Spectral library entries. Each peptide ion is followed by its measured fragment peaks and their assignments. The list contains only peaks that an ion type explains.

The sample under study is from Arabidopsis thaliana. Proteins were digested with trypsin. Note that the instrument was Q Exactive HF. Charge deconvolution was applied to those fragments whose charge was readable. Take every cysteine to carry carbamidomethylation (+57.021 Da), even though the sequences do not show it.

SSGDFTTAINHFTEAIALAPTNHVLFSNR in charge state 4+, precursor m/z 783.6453
-----
(260.087,4) "SGD internal"
(329.109,3) "b(4)-H2O"
(347.119,11) "b(4)"
(466.192,3) "a(5)"
(476.174,2) "b(5)-H2O"
(494.187,4) "b(5)"
(523.261,5) "y(4)"
(628.333,11) "y(11)^2"
(636.345,12) "y(5)"
(735.420,7) "y(6)"
(872.476,7) "y(7)"
(986.511,5) "y(8)"
(1001.024,2) "y(18)^2"
(1087.554,5) "y(9)"
(1167.594,11) "y(10)-NH3"
(1184.616,100) "y(10)"
(1238.626,2) "y(11)-NH3"
(1255.650,15) "y(11)"
(1368.741,17) "y(12)"
(1439.773,22) "y(13)"
(1552.870,4) "y(14)"
(1561.695,3) "b(15)-H2O"
(1623.879,2) "y(15)"
(1752.930,3) "y(16)"
(1853.980,7) "y(17)"
(2138.113,4) "y(19)"
(2252.147,6) "y(20)"
(2348.195,2) "y(21)-NH3"
(2436.276,10) "y(22)"
(2519.290,6) "y(23)-H2O"
(2537.318,20) "y(23)"
(2621.363,5) "y(24)-NH3"
(2768.417,4) "y(25)-NH3"
(2785.437,10) "y(25)"
(2900.471,5) "y(26)"
-----
How sure: 0.99